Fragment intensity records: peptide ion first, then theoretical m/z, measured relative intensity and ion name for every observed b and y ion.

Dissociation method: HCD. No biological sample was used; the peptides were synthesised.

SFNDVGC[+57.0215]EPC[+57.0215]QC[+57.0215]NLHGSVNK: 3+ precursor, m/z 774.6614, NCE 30
147.113 5 y1
235.108 33 b2
261.156 22 y2
321.172 3 y6 2+
349.151 7 b3
360.224 4 y3
447.256 6 y4
464.178 39 b4
504.278 31 y5
514.751 1 y9 2+
563.246 6 b5
620.267 3 b6
641.337 24 y6
658.795 8 y11 2+
707.322 100 y12 2+
754.421 4 y7
771.843 6 y13 2+
851.858 9 y14 2+
868.464 7 y8
880.369 50 y15 2+
929.903 18 y16 2+
987.417 7 y17 2+
1028.494 15 y9
1044.438 7 y18 2+
1156.553 5 y10
1316.583 5 y11
1413.636 27 y12
1542.679 2 y13

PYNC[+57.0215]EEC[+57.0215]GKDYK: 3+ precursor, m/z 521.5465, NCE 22
147.113 3 y1
261.123 6 b2
310.176 75 y2
375.166 2 b3
385.679 2 y6 2+
450.200 3 y7 2+
594.737 2 y9 2+
610.320 2 y5
627.232 100 b10 2+
651.758 16 y10 2+
664.240 2 b5
708.763 1 b11 2+
733.290 10 y11 2+
770.350 1 y6
793.282 1 b6

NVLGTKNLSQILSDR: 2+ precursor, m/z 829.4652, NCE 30
175.119 24 y1
214.119 76 b2
327.203 24 b3
377.178 18 y3
384.224 6 b4
485.272 12 b5
490.262 24 y4
587.333 6 y10 2+
603.346 12 y5
637.857 12 y11 2+
666.367 35 y12 2+
722.910 100 y13 2+
731.405 6 y6
818.437 47 y7
840.494 12 b8
931.521 24 y8
1045.564 76 y9
1173.659 29 y10
1274.706 18 y11
1331.728 65 y12
1444.812 29 y13

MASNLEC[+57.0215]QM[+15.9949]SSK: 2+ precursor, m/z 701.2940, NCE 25
147.113 7 y1
203.085 39 b2
234.145 7 y2
290.117 15 b3
321.177 17 y3
404.160 10 b4
468.212 14 y4
499.718 7 y8 2+
517.244 22 b5
556.739 5 y9 2+
596.271 14 y5
600.255 37 y10 2+
635.774 12 y11 2+
646.286 8 b6
756.302 54 y6
806.317 3 b7
885.344 100 y7
998.428 37 y8
1081.411 3 b9
1112.471 20 y9
1168.443 2 b10
1199.503 39 y10
1270.540 8 y11

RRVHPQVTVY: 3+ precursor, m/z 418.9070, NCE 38
182.081 40 y1
275.172 15 b4 2+
281.150 4 y2
313.210 1 b2
323.698 15 b5 2+
387.728 100 b6 2+
412.278 2 b3
437.262 20 b7 2+
487.786 14 b8 2+
537.320 1 b9 2+
549.337 9 b4
774.448 2 b6

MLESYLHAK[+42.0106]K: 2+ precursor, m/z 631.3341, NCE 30
147.113 16 y1
245.132 52 b2
317.218 29 y2
374.174 17 b3
388.255 21 y3
444.751 9 y7 2+
461.206 4 b4
509.272 21 y8 2+
525.314 38 y4
558.281 1 b9 2+
565.814 36 y9 2+
624.270 2 b5
638.398 28 y5
737.354 1 b6
801.462 27 y6
874.413 5 b7
888.494 57 y7
945.450 5 b8
1017.536 100 y8
1115.555 9 b9
1130.620 20 y9

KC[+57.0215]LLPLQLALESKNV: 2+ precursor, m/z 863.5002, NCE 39
232.129 33 y2
289.133 71 b2
360.224 42 y3
402.217 87 b3
427.252 33 b7 2+
447.256 42 y4
483.794 12 b8 2+
515.301 100 b4
519.312 4 b9 2+
576.299 12 y5
612.354 8 b5
689.383 12 y6
725.438 25 b6
760.420 12 y7
853.496 42 b7
873.504 4 y8
966.581 12 b8
1037.618 21 b9
1150.702 8 b10
1211.699 17 y11
1279.744 4 b11

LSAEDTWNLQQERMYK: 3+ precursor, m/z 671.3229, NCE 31
147.113 65 y1
201.123 60 b2
310.176 21 y2
441.217 16 y3
548.284 9 y8 2+
597.318 30 y4
605.306 23 y9 2+
698.346 35 y10 2+
726.360 22 y5
748.869 64 y11 2+
806.383 61 y12 2+
854.419 43 y6
870.904 46 y13 2+
906.423 100 y14 2+
949.939 99 y15 2+
982.477 59 y7
1095.562 37 y8
1209.604 54 y9
1395.684 19 y10
1496.731 6 y11

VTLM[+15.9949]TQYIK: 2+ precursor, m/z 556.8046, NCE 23
147.113 22 y1
201.123 51 b2
260.197 9 y2
314.207 3 b3
400.205 3 y6 2+
423.260 10 y3
456.747 88 y7 2+
461.243 10 b4
507.270 51 y8 2+
551.319 8 y4
562.291 2 b5
652.366 35 y5
690.349 4 b6
799.402 59 y6
853.412 6 b7
912.486 100 y7
966.496 7 b8
1013.534 38 y8

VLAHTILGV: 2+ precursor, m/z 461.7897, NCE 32
118.086 55 y1
175.108 100 y2
213.160 9 b2
261.655 2 b5 2+
284.197 1 b3
288.192 10 y3
318.197 2 b6 2+
421.256 17 b4
522.303 66 b5
635.388 51 b6
639.382 2 y6
710.420 6 y7
748.472 17 b7
805.493 15 b8
823.504 3 y8